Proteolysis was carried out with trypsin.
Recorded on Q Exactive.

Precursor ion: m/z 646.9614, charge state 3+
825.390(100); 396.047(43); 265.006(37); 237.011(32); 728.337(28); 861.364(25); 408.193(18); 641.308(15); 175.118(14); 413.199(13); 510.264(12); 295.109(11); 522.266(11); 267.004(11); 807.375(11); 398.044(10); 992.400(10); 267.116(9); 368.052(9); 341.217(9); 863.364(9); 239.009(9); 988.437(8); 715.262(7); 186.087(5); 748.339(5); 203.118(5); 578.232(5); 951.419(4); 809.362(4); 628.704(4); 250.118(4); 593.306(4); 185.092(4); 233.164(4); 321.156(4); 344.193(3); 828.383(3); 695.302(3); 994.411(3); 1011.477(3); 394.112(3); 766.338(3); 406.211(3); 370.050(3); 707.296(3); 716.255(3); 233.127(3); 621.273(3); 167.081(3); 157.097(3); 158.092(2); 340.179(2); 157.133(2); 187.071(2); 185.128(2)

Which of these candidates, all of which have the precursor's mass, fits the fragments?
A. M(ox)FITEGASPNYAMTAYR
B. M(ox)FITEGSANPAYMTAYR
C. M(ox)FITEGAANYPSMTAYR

Candidate C.

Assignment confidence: almost certain, 99%
Peak identities: 157.10 = PS-CO internal | 158.09 = y1-NH3+ | 167.08 = PS-H2O internal | 175.12 = y1+ | 185.09 = PS internal | 186.09 = AN internal | 187.07 = EG internal | 267.12 = a2+ | 295.11 = b2+ | 321.16 = y5++ | 344.19 = b3-CH4SO+ | 408.19 = b3+ | 413.20 = y7++ | 510.26 = y4+ | 641.31 = y5+ | 695.30 = b6+ | 707.30 = y13-NH3++ | 728.34 = y6+ | 748.34 = b7-H2O+ | 766.34 = b7+ | 807.38 = y7-H2O+ | 825.39 = y7+ | 951.42 = b9+